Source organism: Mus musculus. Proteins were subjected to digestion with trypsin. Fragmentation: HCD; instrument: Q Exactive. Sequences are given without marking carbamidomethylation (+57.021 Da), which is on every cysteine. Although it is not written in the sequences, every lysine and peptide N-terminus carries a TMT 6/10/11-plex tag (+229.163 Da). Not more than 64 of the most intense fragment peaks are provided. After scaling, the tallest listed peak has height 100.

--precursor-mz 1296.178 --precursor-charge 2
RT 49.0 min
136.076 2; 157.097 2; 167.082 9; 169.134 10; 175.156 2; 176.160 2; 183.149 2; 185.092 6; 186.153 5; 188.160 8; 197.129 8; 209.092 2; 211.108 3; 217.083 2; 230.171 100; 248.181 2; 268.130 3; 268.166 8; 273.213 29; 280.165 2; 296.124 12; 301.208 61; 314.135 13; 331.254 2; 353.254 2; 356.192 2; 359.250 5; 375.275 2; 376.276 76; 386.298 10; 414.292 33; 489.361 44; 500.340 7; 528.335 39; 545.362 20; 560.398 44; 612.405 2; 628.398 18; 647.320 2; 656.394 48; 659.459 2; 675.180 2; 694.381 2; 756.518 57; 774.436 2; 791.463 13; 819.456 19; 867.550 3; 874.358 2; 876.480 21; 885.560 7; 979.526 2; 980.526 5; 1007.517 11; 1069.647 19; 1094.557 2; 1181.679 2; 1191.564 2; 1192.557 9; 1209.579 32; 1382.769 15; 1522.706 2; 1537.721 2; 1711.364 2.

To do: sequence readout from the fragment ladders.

The 2+ precursor at m/z 1296.178 corresponds to a neutral mass of 2590.341 Da.

From the C-terminus, the y series, with water plus one proton (19.018) as its origin:
y1 376.276: +357.258 = K(+229.16)
y2 489.361: +113.085 = L/I
y3 560.398: +71.037 = A
y4 659.459: +99.061 = V
y5 756.518: +97.059 = P
y6 885.560: +129.042 = E
y8 1069.647: +184.087 = possibly P + S (order not shown)
y? 1382.769: +313.122 = a gap, left open
End of the y ladder to MH+: 1208.58 = a gap, left open

With a proton (1.007) as the starting point, the b ladder from the N-terminus reads:
b1 301.208: +300.201 = A with the terminal +229.16
b2 414.292: +113.084 = L/I
b3 528.335: +114.043 = N
b4 656.394: +128.059 = Q
b5 819.456: +163.062 = Y
b6 876.480: +57.024 = G
b7 1007.517: +131.037 = M
b8 1094.557: +87.040 = S
b9 1209.579: +115.022 = D
b? 1522.706: +313.127 = a gap, left open

These singly charged ions give only part of the sequence: ALNQYGMSD<313.127><184.087>EPVALK. Read L as L or I.

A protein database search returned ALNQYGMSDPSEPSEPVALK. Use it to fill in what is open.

313.127 Da is PSE, whose residues add up to 313.127.
184.087 Da is PS, whose residues add up to 184.085.
Its calculated mass is 2590.335 Da, and the precursor gives 2590.341.

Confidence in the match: 99%
Fragment ions: 136.076 imm. Y | 157.097 PS-CO internal | 167.082 PS-H2O internal | 169.134 PV-CO internal | 185.092 PS internal | 197.129 PV internal | 217.083 SE internal | 230.171 whole tag | 268.166 PVA internal | 273.213 a1 | 296.124 PSE-H2O internal | 301.208 b1 | 314.135 PSE internal | 356.192 LNQ internal | 359.250 y1-NH3 | 376.276 y1 | 386.298 a2 | 414.292 b2 | 489.361 y2 | 500.340 a3 | 528.335 b3 | 560.398 y3 | 628.398 a4 | 656.394 b4 | 659.459 y4 | 756.518 y5 | 791.463 a5 | 819.456 b5 | 867.550 y6-H2O | 876.480 b6 | 885.560 y6 | 979.526 a7 | 1007.517 b7 | 1069.647 y8 | 1094.557 b8 | 1191.564 b9-H2O | 1192.557 b9-NH3 | 1209.579 b9 | 1382.769 y11 | 1522.706 b12